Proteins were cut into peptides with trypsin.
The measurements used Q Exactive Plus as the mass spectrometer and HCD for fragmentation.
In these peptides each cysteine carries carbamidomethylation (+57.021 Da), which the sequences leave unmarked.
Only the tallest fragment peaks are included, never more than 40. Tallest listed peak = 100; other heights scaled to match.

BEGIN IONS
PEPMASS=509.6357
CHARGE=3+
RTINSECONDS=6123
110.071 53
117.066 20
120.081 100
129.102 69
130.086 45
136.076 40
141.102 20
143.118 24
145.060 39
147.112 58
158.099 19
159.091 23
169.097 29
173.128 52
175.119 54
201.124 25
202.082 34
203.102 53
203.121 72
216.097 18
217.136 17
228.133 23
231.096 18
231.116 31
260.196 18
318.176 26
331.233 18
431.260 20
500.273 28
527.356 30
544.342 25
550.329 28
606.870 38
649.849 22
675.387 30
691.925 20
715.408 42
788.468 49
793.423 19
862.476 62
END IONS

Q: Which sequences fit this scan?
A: SGGLLTSIRDPVALK 99%

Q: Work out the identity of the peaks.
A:
- 147.112: y1 +K
- 260.196: y2 +L
- 331.233: y3 +A
- 527.356: y5 +PV
- 550.329: y10^2
- 606.870: y11^2 +L
- 691.925: y13^2 +GL
- 145.060: b2 +SG
- 202.082: b3 +G
- 129.102: y1-18
- 130.086: y1-17
- 117.066: a2
- 228.133: int GGL

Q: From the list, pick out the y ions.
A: y1, y2, y3, y5, y10, y11 and y13.

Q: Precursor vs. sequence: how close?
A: The m/z calculates to 509.6349, so the error is +1.6 ppm.

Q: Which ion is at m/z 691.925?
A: m/z 691.925 is assigned as y13^2, that is, the last 13 residues (GLLTSIRDPVALK), charge 2+.